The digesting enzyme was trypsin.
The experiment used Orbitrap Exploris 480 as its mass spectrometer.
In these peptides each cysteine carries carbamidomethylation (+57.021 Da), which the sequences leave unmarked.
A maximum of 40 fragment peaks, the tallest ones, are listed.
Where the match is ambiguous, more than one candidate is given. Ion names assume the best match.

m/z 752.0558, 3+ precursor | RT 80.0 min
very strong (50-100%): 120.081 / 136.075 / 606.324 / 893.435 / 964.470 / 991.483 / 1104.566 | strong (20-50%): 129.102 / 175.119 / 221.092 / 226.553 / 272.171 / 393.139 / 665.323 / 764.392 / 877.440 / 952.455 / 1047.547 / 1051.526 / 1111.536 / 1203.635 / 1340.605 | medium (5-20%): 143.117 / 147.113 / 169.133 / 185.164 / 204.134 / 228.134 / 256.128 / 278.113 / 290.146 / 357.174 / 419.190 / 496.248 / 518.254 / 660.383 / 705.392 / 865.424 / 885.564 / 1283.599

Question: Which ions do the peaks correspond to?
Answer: 991.483 b8, 136.075 imm(Y), 606.324 y6, 1104.566 b9, 120.081 imm(F), 129.102 y1-18, 1051.526 y10, 1203.635 b10, 952.455 y9, 147.113 y1, 660.383 b5, 228.134 int NL, 865.424 y8, 705.392 y7, 256.128 int PSA, 204.134 y2, 496.248 b8(2+)

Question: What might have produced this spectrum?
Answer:
1. RIYNLSEDLVVSCVPSAFGK (0.99)
Further peaks fit a co-eluting peptide: YGGDFAEVFVEDR (2+), giving 175.119 y1, 221.092 b2, 278.113 b3, 290.146 y2, 393.139 b4, 419.190 y3, 518.254 y4, 665.323 y5, 764.392 y6, 893.435 y7, 964.470 y8, 1111.536 y9, 1340.605 y12